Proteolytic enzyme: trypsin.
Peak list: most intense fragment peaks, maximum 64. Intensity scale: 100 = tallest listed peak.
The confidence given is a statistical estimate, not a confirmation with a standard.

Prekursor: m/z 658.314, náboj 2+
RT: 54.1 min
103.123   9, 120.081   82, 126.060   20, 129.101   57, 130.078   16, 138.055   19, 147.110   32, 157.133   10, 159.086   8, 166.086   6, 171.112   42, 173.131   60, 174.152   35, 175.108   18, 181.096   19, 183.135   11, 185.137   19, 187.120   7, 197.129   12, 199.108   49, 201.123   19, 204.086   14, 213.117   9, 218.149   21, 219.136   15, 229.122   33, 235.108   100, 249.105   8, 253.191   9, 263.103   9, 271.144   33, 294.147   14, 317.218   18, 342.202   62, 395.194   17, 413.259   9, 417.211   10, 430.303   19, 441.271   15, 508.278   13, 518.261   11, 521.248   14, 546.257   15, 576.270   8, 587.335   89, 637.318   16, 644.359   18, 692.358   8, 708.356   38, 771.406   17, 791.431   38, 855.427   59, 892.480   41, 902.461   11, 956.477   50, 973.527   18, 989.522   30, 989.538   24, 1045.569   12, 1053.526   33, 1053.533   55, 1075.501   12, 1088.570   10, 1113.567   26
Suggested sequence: DFPTFAELTM(+15.99)K
How sure: 99%
Elemental formula: C60H90N12O19S; Theoretical neutral mass: 1314.6166 Da; Explained intensity: 40%
Fragment assignments: 294.15 -> y2, 395.19 -> y3, 508.28 -> y4, 637.32 -> y5, 708.36 -> y6, 855.43 -> y7, 956.48 -> y8, 1053.53 -> y9, 263.10 -> b2, 129.10 -> y1-H2O, 644.36 -> y6-CH4SO, 791.43 -> y7-CH4SO, 892.48 -> y8-CH4SO, 989.52 -> y9-CH4SO, 518.26 -> y9-H2O++, 235.11 -> a2, 417.21 -> int(PTFA), 546.26 -> int(PTFAE), 120.08 -> imm(F)